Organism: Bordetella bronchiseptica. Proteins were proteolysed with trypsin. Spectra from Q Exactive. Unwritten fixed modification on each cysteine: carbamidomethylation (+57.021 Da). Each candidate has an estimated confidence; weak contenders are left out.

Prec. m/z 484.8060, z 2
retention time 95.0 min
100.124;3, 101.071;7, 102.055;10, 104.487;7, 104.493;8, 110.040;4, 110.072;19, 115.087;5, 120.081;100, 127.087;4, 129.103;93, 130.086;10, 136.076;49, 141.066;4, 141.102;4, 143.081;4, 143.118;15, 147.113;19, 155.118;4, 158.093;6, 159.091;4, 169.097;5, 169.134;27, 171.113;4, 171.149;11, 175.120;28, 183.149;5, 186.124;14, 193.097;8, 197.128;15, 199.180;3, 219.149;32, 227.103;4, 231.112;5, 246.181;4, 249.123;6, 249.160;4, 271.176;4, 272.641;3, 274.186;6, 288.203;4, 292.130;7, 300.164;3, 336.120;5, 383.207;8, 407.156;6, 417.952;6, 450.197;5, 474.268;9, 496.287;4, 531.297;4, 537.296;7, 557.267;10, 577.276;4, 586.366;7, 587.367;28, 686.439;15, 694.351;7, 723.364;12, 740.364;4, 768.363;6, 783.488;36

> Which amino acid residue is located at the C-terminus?
Arginine, symbol R.

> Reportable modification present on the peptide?
No reportable modification.

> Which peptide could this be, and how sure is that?
- GKPVWIIR	confident, 99%

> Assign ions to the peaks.
m/z 783.488: y(6)
m/z 587.367: y(4)
m/z 175.120: y(1)
m/z 686.439: y(5)
m/z 186.124: b(2)
m/z 158.093: y(1)-17
m/z 169.097: b(2)-17
m/z 288.203: y(2)
m/z 271.176: y(2)-17
m/z 159.091: Imm-W

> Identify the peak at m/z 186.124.
m/z 186.124 = b(2); the first 2 residues (GK), charge 1+.